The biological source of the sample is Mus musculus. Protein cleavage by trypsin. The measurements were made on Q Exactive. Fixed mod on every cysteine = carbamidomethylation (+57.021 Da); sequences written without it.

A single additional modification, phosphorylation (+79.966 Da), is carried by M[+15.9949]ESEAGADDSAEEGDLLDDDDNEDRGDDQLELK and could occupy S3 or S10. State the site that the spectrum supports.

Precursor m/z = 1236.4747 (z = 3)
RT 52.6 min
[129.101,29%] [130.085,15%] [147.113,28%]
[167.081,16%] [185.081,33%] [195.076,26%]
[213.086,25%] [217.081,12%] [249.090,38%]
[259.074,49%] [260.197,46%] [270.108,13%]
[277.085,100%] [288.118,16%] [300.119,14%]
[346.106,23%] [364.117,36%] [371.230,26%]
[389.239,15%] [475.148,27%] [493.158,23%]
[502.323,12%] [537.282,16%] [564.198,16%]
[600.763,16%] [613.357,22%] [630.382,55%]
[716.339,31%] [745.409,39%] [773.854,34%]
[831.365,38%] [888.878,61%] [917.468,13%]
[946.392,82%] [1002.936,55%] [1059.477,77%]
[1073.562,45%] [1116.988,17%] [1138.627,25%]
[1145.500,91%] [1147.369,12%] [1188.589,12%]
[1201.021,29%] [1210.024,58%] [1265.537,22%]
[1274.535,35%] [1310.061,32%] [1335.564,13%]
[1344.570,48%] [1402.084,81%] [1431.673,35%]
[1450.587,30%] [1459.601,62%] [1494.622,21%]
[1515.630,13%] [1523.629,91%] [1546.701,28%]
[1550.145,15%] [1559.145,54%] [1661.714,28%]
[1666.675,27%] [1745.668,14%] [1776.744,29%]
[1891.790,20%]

The assignment to S10 agrees with b3 at 364.117, b4 at 493.158 and b5 at 564.198, while the assignment to S3 does not. The modification is placed on S10, which gives M[+15.9949]ESEAGADDS[+79.9663]AEEGDLLDDDDNEDRGDDQLELK.

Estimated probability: 99%
Peak labels:
  129.101 y1-H2O
  130.085 y1-NH3
  147.113 y1
  213.086 b2-CH4SO
  217.081 ES internal
  249.090 a2
  259.074 b2-H2O
  260.197 y2
  270.108 SEA-H2O internal
  277.085 b2
  288.118 SEA internal
  300.119 b3-CH4SO
  346.106 b3-H2O
  364.117 b3
  371.230 y3-H2O
  389.239 y3
  475.148 b4-H2O
  493.158 b4
  502.323 y4
  537.282 y9++
  564.198 b5
  613.357 y5-NH3
  630.382 y5
  716.339 y12++
  745.409 y6
  773.854 y13++
  831.365 y14++
  888.878 y15++
  946.392 y16++
  1002.936 y17++
  1059.477 y18++
  1073.562 y9
  1116.988 y19++
  1145.500 y20++
  1188.589 y10
  1201.021 y21-H2O++
  1210.024 y21++
  1265.537 y22-H2O++
  1274.535 y22++
  1310.061 y23++
  1344.570 y24-H3PO4++
  1402.084 y25-H3PO4++
  1431.673 y12
  1459.601 y26-H3PO4++
  1523.629 y28-H3PO4++
  1546.701 y13
  1559.145 y29-H3PO4++
  1661.714 y14
  1776.744 y15
  1891.790 y16